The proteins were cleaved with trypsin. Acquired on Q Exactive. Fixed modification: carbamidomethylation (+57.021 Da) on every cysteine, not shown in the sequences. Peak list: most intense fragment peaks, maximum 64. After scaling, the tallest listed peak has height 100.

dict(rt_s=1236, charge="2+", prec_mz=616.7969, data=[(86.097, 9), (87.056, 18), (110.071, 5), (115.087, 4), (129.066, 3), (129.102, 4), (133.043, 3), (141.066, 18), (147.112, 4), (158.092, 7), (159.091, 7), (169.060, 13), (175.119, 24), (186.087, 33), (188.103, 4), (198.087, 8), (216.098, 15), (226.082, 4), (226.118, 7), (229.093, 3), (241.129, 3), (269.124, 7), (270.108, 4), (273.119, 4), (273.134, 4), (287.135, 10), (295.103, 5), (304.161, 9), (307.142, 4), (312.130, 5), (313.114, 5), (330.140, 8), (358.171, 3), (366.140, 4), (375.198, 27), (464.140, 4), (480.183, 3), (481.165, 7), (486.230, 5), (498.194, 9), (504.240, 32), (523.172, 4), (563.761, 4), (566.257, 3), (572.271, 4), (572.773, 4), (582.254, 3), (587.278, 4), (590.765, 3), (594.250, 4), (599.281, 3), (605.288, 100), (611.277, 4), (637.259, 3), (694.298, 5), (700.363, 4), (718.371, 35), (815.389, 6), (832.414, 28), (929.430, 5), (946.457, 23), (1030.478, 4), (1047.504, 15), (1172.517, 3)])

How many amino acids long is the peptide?
Residue count: 11.

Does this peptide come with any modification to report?
No, none to report.

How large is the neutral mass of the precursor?
It is 1231.579 Da, since (m/z − 1.00728) × 2 gives that value.

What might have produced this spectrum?
ANTNNLTEAER, very high

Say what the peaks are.
175.119: y1; 304.161: y2; 375.198: y3; 504.240: y4; 605.288: y5; 718.371: y6; 832.414: y7; 946.457: y8; 1047.504: y9; 186.087: b2; 287.135: b3; 929.430: b9; 358.171: y3-NH3; 486.230: y4-H2O; 587.278: y5-H2O; 700.363: y6-H2O; 815.389: y7-NH3; 1030.478: y9-NH3; 572.271: y10-H2O++; 169.060: b2-NH3; 269.124: b3-H2O; 270.108: b3-NH3; 498.194: b5-NH3; 611.277: b6-NH3; 158.092: a2; 188.103: int(NT-CO); 198.087: int(NT-H2O); 216.098: int(NT); 229.093: int(NN); 312.130: int(NTN-H2O); 330.140: int(NTN); 86.097: imm. L/I; 87.056: imm. N; 572.773: y10-H2O++ 13C

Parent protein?
Envoplakin-like (LOC115575925, A0A671U1W8), residues 105 to 115.

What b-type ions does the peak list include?
b2, b3 and b9.